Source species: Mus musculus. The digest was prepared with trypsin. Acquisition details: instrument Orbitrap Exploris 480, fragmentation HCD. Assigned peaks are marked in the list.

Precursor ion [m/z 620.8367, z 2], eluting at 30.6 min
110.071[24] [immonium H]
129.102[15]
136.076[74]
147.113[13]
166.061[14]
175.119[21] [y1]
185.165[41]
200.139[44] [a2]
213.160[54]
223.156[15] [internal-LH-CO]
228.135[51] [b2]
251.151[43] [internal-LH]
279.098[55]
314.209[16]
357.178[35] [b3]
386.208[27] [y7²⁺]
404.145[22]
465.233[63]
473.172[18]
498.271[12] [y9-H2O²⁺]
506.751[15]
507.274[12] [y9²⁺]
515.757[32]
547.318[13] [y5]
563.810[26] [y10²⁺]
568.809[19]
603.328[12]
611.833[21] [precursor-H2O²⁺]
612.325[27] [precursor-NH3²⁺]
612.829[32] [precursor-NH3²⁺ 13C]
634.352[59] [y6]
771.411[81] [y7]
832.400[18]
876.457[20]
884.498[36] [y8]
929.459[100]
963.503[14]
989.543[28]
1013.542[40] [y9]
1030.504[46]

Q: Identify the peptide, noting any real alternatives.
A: NLELHSLTTGR
Estimated confidence: 0.99
Other candidates: nothing close

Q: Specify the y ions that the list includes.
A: y1, y5, y6, y7, y8, y9 and y10.

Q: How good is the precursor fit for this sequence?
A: The theoretical value, m/z 620.8359, yields a relative error of +1.4 ppm.

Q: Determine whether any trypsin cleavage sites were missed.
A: Zero missed sites.